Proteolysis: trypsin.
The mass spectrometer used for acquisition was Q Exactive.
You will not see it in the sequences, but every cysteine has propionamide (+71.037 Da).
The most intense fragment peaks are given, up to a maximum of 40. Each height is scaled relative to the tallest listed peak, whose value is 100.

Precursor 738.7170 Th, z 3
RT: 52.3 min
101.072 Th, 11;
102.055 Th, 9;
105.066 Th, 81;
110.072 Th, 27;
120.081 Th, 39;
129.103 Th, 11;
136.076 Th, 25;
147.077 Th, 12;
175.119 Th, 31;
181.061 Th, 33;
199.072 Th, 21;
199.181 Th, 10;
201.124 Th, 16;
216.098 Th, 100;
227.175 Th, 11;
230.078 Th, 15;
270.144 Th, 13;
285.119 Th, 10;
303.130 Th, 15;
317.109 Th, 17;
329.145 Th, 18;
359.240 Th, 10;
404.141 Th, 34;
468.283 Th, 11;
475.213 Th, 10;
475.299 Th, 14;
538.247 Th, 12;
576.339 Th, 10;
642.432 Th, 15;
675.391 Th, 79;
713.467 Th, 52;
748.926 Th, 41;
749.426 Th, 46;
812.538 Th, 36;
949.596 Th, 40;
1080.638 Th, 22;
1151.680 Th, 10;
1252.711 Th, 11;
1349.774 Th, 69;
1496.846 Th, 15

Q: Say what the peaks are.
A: 175.119 y1; 359.240 y3; 642.432 y6; 713.467 y7; 812.538 y8; 949.596 y9; 475.299 y9 2+; 1080.638 y10; 1151.680 y11; 576.339 y11 2+; 1252.711 y12; 1349.774 y13; 675.391 y13 2+; 1496.846 y14; 748.926 y14 2+; 216.098 b2; 303.130 b3; 199.072 b2-NH3; 285.119 b3-H2O; 230.078 ND internal; 270.144 PTA internal; 317.109 SND internal; 329.145 NDV internal; 404.141 SSND internal; 538.247 PTAMH internal; 101.072 immonium Q; 110.072 immonium H; 120.081 immonium F; 749.426 y14 2+ isotope

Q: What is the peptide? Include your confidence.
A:
1. SQSSNDVFPTAMHVAAVIALR	0.99

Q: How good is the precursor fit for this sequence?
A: The calculated value is m/z 738.7160, and the resulting error is +1.3 ppm.

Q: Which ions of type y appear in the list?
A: y1, y3, y6, y7, y8, y9, y10, y11, y12, y13 and y14.